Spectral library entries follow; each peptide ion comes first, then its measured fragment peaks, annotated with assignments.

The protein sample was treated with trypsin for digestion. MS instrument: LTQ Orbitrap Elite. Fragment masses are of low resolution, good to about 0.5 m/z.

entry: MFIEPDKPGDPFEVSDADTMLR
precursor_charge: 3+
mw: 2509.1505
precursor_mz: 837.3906
ms2:
- [251.03, 73]
- [279.12, 67, "b2"]
- [341.10, 63]
- [374.17, 40, "b3-H2O"]
- [390.22, 46]
- [392.14, 102, "b3"]
- [470.25, 48]
- [471.21, 46]
- [520.30, 64, "y4"]
- [521.23, 180, "b4"]
- [610.32, 80]
- [618.29, 63]
- [635.31, 124, "y5"]
- [681.84, 52, "y12-H2O++"]
- [690.88, 187, "y12++"]
- [691.38, 63]
- [694.42, 349]
- [694.87, 116]
- [706.37, 165, "y6"]
- [730.35, 55]
- [735.47, 70]
- [744.44, 49]
- [752.34, 267, "b13++"]
- [752.80, 48]
- [801.90, 232, "b14++"]
- [802.45, 88]
- [819.96, 72]
- [821.39, 328, "y7"]
- [825.47, 98, "y15++"]
- [825.93, 74]
- [827.96, 94]
- [828.45, 78]
- [889.47, 53, "y16++"]
- [891.43, 71, "y8-NH3"]
- [903.42, 55]
- [908.44, 683, "y8"]
- [908.88, 63]
- [909.45, 181]
- [960.99, 71]
- [968.00, 104]
- [983.39, 89]
- [995.51, 999, "y18++"]
- [995.98, 636]
- [996.44, 166]
- [1007.48, 268, "y9"]
- [1051.01, 173, "y19-H2O++"]
- [1051.49, 151]
- [1059.98, 267, "y19++"]
- [1060.48, 157]
- [1064.03, 204]
- [1064.50, 75]
- [1112.55, 77, "b10-H2O"]
- [1116.54, 261, "y20++"]
- [1117.05, 284]
- [1130.55, 236, "b10"]
- [1131.67, 52, "b10 13C"]
- [1136.58, 111, "y10"]
- [1136.90, 37]
- [1189.97, 40]
- [1255.65, 39]
- [1262.68, 44]
- [1284.74, 41]
- [1380.64, 50, "y12"]
- [1387.76, 76]
Est. probability: 0.99